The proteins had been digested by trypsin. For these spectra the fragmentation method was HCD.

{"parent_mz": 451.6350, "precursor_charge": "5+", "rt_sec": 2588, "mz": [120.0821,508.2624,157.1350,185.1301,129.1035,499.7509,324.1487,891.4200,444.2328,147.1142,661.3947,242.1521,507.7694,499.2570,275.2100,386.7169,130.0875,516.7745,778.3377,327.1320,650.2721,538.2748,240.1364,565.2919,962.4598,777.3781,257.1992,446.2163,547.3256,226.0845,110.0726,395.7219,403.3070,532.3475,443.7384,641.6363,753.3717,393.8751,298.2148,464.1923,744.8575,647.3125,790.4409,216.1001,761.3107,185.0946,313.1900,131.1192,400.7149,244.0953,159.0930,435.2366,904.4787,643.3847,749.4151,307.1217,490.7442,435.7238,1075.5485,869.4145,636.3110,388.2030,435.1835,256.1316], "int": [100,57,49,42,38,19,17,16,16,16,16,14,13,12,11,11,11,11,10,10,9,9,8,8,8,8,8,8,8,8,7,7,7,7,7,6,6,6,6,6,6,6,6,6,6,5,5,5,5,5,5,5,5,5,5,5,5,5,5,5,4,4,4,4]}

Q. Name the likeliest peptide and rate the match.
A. LALQWHPDNFQNEEEKKK - 0.99

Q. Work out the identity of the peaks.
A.
F immonium	120.08
y8-17^2+	508.26
a2	157.14
b2	185.13
y1-18	129.10
internal WH	324.15
y7-17^2+	444.23
y1	147.11
y5	661.39
internal LQ	242.15
y8-18^2+	507.77
y2	275.21
y6-18^2+	386.72
y1-17	130.09
y8^2+	516.77
internal PDN	327.13
b9^2+	538.27
internal LQWH	565.29
y2-18	257.20
internal NE-18	226.08
H immonium	110.07
y6^2+	395.72
y3	403.31
y4	532.35
y7-18^2+	443.74
y12^2+	753.37
y9^3+	393.88
b3	298.21
internal HPDN	464.19
y12-17^2+	744.86
y6	790.44
internal NE-28	216.10
internal ALQ	313.19
internal NE	244.10
W immonium	159.09
y7	904.48
y5-18	643.38
b6	749.42
b9	1075.55

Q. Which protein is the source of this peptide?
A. DnaJ homolog subfamily C member 3 (DNAJC3, Q13217), residues 417 to 434.

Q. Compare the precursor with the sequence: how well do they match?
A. Expected m/z 451.6308; deviation +9.2 ppm.